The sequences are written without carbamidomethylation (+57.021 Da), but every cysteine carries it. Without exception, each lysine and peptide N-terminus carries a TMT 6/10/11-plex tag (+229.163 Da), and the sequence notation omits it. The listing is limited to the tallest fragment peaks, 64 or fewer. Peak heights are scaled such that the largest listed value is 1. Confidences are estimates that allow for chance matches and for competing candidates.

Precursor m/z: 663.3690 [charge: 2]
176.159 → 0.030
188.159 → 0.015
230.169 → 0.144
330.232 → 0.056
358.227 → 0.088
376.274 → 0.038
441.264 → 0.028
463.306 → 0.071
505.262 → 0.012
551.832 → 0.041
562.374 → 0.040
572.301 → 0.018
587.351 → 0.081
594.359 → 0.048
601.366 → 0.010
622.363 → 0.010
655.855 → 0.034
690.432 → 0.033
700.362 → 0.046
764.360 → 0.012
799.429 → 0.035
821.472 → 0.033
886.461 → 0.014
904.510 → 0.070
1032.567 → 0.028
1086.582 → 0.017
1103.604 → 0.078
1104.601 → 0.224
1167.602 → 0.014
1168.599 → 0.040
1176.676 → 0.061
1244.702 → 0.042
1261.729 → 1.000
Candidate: QM[+15.9949]MQVSK
Estimated probability: 0.99
Mods: oxidation on M2 | Monoisotopic mass: 1324.7249 Da | Precursor error: -1.1 ppm | Cleavages seen: 6 of 6 | Source protein: Uncharacterized protein (NEMVEDRAFT_v1g212, A7SBZ1) | Taxon: Nematostella vectensis
Marked peaks:
ion	m/z
cleaved tag	230.169
a1	330.232
b1	358.227
y1	376.274
b2-CH4SO	441.264
y2	463.306
b2	505.262
y3	562.374
b3-CH4SO	572.301
y4	690.432
b4-CH4SO	700.362
b4	764.360
b5-CH4SO	799.429
y5	821.472
b6-CH4SO	886.461
y6-CH4SO	904.510

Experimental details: The sample derives from Nematostella vectensis. Conditions of this sample: material: decellularized mesoglea (extracellular matrix). The protease here was trypsin. Instrument = Q Exactive.